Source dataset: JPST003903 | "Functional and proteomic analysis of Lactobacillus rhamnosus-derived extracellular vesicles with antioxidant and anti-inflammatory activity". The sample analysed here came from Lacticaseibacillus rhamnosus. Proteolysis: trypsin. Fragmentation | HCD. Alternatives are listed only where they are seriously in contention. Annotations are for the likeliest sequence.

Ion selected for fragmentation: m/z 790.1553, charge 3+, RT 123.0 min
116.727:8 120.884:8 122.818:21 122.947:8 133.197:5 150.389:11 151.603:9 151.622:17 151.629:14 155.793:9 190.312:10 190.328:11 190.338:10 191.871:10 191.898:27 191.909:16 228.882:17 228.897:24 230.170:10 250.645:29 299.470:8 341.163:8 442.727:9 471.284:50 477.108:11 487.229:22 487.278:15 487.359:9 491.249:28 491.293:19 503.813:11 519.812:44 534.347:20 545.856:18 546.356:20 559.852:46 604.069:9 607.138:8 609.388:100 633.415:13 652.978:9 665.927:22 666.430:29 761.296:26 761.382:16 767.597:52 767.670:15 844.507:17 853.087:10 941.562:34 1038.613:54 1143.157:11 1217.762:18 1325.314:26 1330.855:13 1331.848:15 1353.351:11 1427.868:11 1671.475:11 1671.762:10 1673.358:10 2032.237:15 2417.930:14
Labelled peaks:
- b7^2+, 609.388
- y8, 1038.613
- y7^2+, 471.284
- b6^2+, 559.852
- y8^2+, 519.812
- y7, 941.562
- b8^2+ 13C, 666.430
- b8^2+, 665.927
- y3, 534.347
- b7, 1217.762
- y6, 844.507
- b8 13C, 1331.848
- b8, 1330.855
- y4, 633.415
- whole tag, 230.170
Matches: {"(tmt)-AK(tmt)PYSIVIPPPNVTGK(tmt)": "highly likely, 90%"}
Elemental formula: C103[13C]12H189N22[15N]3O27; Calculated monoisotopic mass: 2367.4498 Da; Matched intensity: 41%; Backbone bonds with an ion: 7 of 15; Protein match: Valine--tRNA ligase (valS, A0AB74ICL7); Location: 37-52; Taxon: Lacticaseibacillus rhamnosus; Order not fixed by the main ion series: A1-I6, P11-N12, T14-K16